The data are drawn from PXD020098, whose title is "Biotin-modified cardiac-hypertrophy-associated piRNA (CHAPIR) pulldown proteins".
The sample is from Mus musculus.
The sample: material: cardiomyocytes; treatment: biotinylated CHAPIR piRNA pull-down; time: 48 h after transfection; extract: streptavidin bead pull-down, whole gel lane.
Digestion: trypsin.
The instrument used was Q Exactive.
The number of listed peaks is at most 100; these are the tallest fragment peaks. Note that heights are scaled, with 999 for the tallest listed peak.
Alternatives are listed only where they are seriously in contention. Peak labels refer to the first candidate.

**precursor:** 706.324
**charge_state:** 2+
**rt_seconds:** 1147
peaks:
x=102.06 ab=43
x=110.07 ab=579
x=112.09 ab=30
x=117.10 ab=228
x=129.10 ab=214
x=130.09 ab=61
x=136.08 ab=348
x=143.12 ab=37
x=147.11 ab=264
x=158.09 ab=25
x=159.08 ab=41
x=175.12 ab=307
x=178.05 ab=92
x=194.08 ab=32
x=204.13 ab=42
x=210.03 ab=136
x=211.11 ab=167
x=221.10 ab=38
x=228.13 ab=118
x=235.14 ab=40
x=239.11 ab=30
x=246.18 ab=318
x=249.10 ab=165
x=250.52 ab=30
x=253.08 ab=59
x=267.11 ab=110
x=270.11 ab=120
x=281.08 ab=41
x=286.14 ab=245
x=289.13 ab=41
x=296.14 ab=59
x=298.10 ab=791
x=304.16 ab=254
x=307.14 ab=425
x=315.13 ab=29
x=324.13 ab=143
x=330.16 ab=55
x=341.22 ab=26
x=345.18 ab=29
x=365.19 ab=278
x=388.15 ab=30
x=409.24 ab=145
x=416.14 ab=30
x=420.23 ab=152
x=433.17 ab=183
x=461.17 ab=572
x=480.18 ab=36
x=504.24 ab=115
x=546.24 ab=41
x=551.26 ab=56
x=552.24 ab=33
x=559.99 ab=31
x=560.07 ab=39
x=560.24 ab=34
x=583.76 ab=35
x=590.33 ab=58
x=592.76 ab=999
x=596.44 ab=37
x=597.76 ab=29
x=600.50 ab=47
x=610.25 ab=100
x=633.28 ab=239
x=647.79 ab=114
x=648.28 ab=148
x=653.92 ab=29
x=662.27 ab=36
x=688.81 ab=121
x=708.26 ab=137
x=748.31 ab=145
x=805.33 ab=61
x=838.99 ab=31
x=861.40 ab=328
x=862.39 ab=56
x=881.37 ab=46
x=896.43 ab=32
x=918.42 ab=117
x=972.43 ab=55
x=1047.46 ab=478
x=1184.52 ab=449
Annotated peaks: 102.06 E immonium; 110.07 H immonium; 112.09 R-NH3 immonium; 158.09 y1-NH3; 175.12 y1; 211.11 b2-NH3; 228.13 b2; 296.14 int. HE(cam)-CO; 304.16 y2; 324.13 int. HE(cam); 365.19 b3; 504.24 y4; 551.26 b4; 552.24 int. HE(cam)LD; 592.76 y9++; 633.28 y5; 647.79 y10-H2O++; 648.28 y10-NH3++; 748.31 y6; 861.40 y7; 1047.46 y8; 1184.52 y9
Call: VQHE(cam)LDEAEER [medium, 75%]; else something else [very low, 25%]
Precursor neutral mass: 1410.633 Da